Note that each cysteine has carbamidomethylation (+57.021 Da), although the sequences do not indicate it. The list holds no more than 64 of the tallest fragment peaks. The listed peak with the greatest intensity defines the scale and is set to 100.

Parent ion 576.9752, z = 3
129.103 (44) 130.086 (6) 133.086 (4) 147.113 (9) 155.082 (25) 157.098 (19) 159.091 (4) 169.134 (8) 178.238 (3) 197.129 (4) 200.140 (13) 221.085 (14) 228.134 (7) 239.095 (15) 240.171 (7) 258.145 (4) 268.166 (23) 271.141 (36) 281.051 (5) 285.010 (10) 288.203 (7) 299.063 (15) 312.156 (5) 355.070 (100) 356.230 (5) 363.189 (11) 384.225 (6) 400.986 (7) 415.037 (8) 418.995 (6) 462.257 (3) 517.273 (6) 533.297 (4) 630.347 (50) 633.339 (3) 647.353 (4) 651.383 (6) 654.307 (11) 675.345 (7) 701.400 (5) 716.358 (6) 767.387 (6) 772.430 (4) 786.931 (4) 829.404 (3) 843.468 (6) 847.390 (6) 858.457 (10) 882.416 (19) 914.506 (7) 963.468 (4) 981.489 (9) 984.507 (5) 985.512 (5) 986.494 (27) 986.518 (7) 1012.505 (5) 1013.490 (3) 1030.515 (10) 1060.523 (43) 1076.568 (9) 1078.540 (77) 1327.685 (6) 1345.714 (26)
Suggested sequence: GVNLPGIPVDLPAVSEK plus an aluminium ion in place of three protons (+23.958 Da), site not determined
Estimated probability: 55%
Next best: GVNLPGLPVDLPAVSEK, carrying an aluminium ion in place of three protons (+23.958 Da) at an undetermined site - 35%
These differ only by I and L, which have the same mass.
Annotated peaks for the first candidate: 129.103 [a2], 130.086 [y1-NH3], 147.113 [y1], 155.082 [internal PG], 157.098 [b2], 169.134 [internal PV-CO], 197.129 [internal PV], 200.140 [internal NL-CO], 228.134 [internal NL], 258.145 [y2-H2O], 268.166 [internal LPG], 271.141 [b3], 356.230 [a4], 363.189 [y3], 384.225 [b4], 462.257 [y4], 533.297 [y5], 630.347 [y6], 651.383 [b7], 882.416 [y8], 963.468 [y9-H2O], 981.489 [y9], 986.494 [b10], 1060.523 [y10-H2O], 1078.540 [y10], 1327.685 [y13-H2O]

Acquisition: Species listed for the study: Spodoptera frugiperda and Trichoplusia ni. Sample conditions: strain: High Five; material: cells; extract: tryptic peptides, high pH reversed-phase prefractionated; method: MaxQuant Andromeda peak list, HCD FTMS. The enzyme used for digestion was trypsin. Fragments with a clear isotope pattern were recalculated as singly charged ions.